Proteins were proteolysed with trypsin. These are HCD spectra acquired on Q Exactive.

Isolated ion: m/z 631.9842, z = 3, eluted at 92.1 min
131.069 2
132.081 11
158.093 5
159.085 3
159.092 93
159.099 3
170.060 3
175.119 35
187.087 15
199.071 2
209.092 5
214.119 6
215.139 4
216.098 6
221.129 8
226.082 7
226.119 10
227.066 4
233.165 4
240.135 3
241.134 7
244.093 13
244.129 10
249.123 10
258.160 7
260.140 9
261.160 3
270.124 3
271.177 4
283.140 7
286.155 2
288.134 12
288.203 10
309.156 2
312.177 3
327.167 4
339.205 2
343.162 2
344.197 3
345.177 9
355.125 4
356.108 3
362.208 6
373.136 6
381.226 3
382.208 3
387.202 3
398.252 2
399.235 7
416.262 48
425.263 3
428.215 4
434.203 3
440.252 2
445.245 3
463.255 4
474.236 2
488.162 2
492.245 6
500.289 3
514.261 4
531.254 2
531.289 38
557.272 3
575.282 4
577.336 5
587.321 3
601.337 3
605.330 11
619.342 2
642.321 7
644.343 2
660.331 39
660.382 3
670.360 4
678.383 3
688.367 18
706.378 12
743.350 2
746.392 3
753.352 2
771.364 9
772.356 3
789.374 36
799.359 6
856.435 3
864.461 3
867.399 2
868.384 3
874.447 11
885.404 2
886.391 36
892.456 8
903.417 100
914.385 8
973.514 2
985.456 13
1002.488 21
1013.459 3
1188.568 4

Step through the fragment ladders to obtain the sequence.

With m/z 631.9842 and charge 3+, the precursor has a neutral mass of 1892.931 Da.

y series, read from the C-terminus, starting from water plus a proton (19.018):
y1 175.119: +156.101 = R
y2 288.203: +113.084 = L/I
y3 416.262: +128.059 = Q
y4 531.289: +115.027 = D
y5 660.331: +129.042 = E
y6 789.374: +129.043 = E
y7 903.417: +114.043 = N
y8 1002.488: +99.071 = V
y9 1188.568: +186.080 = W
Interval from the last y ion to the full peptide (MH+): 705.37 = a gap, not read here

b ladder from the N-terminus, baseline proton = 1.007:
b? 345.177: +344.170 = a gap, not read here
b? 492.245: +147.068 = F
b? 605.330: +113.085 = L/I
b? 706.378: +101.048 = T
b? 892.456: +186.078 = W

These singly charged ions give only part of the sequence: <gap 344.170>FLTWVNEEDQLR. Each L may be isoleucine.

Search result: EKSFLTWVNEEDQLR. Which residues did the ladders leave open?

344.170: EKS, 344.170 by calculation
The peptide's calculated mass is 1892.927 Da.

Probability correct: 0.99
Peak assignments:
y7: 903.417
immonium W: 159.092
y3: 416.262
y5: 660.331
y4: 531.289
y6: 789.374
y7-17: 886.391
y1: 175.119
y8: 1002.488
b6-18: 688.367
y8-17: 985.456
int(NE): 244.093
int(TW): 288.134
b6: 706.378
b7-18: 874.447
b5: 605.330
y2: 288.203
int(TW-28): 260.140
y6-18: 771.364
b3: 345.177
b7: 892.456
y5-18: 642.321
int(NE-18): 226.082
y3-17: 399.235
int(WV-28): 258.160
int(NEE): 373.136
int(NE-28): 216.098
int(FLT): 362.208
b4: 492.245
int(VN): 214.119
y1-17: 158.093
a5: 577.336
int(FL-28): 233.165
int(LT): 215.139
y4-17: 514.261
y9: 1188.568
y2-17: 271.177
int(NEE-18): 355.125
b3-18: 327.167
a7: 864.461
int(TWV): 387.202
int(FLT-18): 344.197
int(LTWV): 500.289
b5-18: 587.321
a6: 678.383
b2-18: 240.135
int(FL): 261.160
int(TW-18): 270.124
y3-18: 398.252
int(WV): 286.155
int(NEED): 488.162
b4-18: 474.236
y7-18: 885.404
int(VNE): 343.162
b8-18: 973.514